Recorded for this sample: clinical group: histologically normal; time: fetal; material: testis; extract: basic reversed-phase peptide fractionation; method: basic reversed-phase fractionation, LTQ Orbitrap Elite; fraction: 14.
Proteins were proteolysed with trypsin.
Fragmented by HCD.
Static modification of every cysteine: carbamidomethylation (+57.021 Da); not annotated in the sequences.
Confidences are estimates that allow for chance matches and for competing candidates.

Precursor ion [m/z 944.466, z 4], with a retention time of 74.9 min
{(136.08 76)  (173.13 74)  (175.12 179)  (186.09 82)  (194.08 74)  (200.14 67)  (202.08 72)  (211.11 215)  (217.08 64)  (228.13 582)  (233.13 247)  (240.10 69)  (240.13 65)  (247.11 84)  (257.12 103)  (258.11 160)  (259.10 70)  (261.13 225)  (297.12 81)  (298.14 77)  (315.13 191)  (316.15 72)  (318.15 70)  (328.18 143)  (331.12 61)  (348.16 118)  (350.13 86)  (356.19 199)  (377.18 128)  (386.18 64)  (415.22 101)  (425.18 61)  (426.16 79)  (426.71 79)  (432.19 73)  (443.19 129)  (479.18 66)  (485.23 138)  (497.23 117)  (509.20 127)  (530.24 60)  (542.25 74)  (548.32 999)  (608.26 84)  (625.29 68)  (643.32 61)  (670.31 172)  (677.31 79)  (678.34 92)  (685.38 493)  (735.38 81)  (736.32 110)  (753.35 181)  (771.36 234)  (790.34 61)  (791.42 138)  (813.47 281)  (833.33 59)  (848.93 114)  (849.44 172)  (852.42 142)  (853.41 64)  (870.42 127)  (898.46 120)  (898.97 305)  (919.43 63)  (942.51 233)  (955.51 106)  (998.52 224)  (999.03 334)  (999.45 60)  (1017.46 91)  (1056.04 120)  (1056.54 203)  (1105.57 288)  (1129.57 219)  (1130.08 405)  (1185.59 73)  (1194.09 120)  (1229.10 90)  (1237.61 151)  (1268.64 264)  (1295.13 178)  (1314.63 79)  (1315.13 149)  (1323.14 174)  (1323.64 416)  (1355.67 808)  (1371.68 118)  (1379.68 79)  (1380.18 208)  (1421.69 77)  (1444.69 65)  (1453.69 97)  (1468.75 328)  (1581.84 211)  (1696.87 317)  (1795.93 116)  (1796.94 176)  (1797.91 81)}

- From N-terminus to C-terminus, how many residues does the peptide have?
  The peptide has 32 residues.

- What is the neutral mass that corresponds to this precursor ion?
  3773.835 Da, calculated as (m/z − 1.00728) × 4.

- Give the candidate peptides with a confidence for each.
  VQQEGQTVM[Oxidation]LGNSEFDSLVDLISYYEKHPLYR
ID confidence: near certain

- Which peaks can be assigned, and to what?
  * 548.32 = y4
* 1355.67 = y10
* 228.13 = b2
* 685.38 = y5
* 1323.64 = y22^2+i
* 1130.08 = y18^2+i
* 999.03 = y16^2+i
* 1468.75 = y11
* 1696.87 = y13
* 1105.57 = y8
* 813.47 = y6
* 1268.64 = y9
* 233.13 = int M[Oxidation]L-CO
* 771.36 = b7
* 942.51 = y7
* 261.13 = int M[Oxidation]L
* 998.52 = y16^2
* 1129.57 = y18^2
* 211.11 = b2-NH3
* 1581.84 = y12
* 1380.18 = y23^2+i
* 1056.54 = y17^2+i
* 356.19 = b3
* 315.13 = int QEG
* 753.35 = b7-H2O
* 175.12 = y1
* 1796.94 = y14+i
* 1323.14 = y22^2
* 849.44 = y13^2+i
* 670.31 = b6
* 258.11 = int QE
* 1237.61 = y20^2
* 1315.13 = y22-NH3^2+i
* 328.18 = int LVD
* 852.42 = b8-H2O
* 791.42 = y12^2
* 485.23 = b4
* 443.19 = int QQEG
* 870.42 = b8
* 1056.04 = y17^2
* 1194.09 = y19^2
* 898.46 = y14^2
* 348.16 = int TVM[Oxidation]
* 1795.93 = y14
* 848.93 = y13^2
* 257.12 = int QQ
* 415.22 = int DSLV
* 1453.69 = b14-CH4SO
* 678.34 = y10^2
* 1017.46 = b9
* 1229.10 = y20-NH3^2
* 350.13 = int FDS
* 247.11 = int VM[Oxidation]
* 186.09 = int GQ
* 297.12 = int QEG-H2O
* 1314.63 = y22-NH3^2
* 1379.68 = y23^2
* 298.14 = int DSL-H2O
* 136.08 = Imm-Y
* 542.25 = b5
* 432.19 = int M[Oxidation]LGN
* 1185.59 = y19-NH3^2
* 316.15 = int DSL
* 202.08 = int NS
* 259.10 = int GNS
* 318.15 = int M[Oxidation]LG
* 240.10 = int QE-H2O
* 200.14 = a2
* 479.18 = int SEFD
* 1444.69 = y24-NH3^2
* 853.41 = b8-NH3
* 217.08 = int SE
* 331.12 = int NSE
* 999.45 = b9-H2O

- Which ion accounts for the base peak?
  Ion: y4. m/z: 548.32. Corresponds to the last 4 residues (PLYR), charge 1+.

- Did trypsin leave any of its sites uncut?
  Cleavage did not occur after K27; the total is 1.

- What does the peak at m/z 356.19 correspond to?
  What appears at m/z 356.19 is b3, namely the first 3 residues (VQQ), charge 1+.

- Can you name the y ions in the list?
  y1, y4, y5, y6, y7, y8, y9, y10, y11, y12, y13, y14, y16, y17, y18, y19, y20, y22 and y23.